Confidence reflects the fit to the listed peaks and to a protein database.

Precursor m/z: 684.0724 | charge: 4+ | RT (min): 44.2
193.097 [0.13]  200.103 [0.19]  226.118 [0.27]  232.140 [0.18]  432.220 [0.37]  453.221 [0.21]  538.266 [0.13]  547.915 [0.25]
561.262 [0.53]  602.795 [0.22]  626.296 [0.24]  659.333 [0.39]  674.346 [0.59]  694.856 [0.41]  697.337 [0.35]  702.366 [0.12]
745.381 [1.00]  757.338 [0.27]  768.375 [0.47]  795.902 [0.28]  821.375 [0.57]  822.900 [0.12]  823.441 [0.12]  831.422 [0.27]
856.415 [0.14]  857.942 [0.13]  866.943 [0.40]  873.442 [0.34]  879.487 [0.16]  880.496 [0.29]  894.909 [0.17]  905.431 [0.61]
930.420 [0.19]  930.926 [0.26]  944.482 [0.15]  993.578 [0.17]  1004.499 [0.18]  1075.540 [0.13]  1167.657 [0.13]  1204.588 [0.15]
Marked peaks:
- 200.103: int(AAG)
- 226.118: b3-H2O
- 453.221: y9²⁺
- 602.795: y12²⁺
- 626.296: y6
- 659.333: y13²⁺
- 694.856: y14²⁺
- 697.337: y7
- 745.381: y15²⁺
- 768.375: y8
- 795.902: y16²⁺
- 822.900: y17-NH3²⁺
- 831.422: y17²⁺
- 857.942: y18-H2O²⁺
- 866.943: y18²⁺
- 905.431: y9
- 1004.499: y10
- 1075.540: y11
- 1204.588: y12
Call: GSVDDGYSGYAATTAIEAVHAAGGEHAR
Assignment confidence: probable, 90%
Next best: none found
Molecular formula: C115H173N35O43
Error: +6.5 ppm
Cleavages seen: 13 of 27
Source protein: M20/M25/M40 family peptidase (RAM_47260, A0A9R0P7Z8)
Protein positions: 129-156
Taxon: Amycolatopsis mediterranei

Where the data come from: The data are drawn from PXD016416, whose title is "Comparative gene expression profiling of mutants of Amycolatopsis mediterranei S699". Biological source: Amycolatopsis mediterranei S699. Cells lysed in SDS/DTT buffer with heat-freeze cycles and bead beating, acetone/TCA precipitation, trypsin digestion (in-solution or in-gel), nanoLC C18 reversed-phase with data-dependent MS/MS on an Orbitrap. Sample conditions: material: cells. Digestion was done with trypsin. Instrument used: Q Exactive.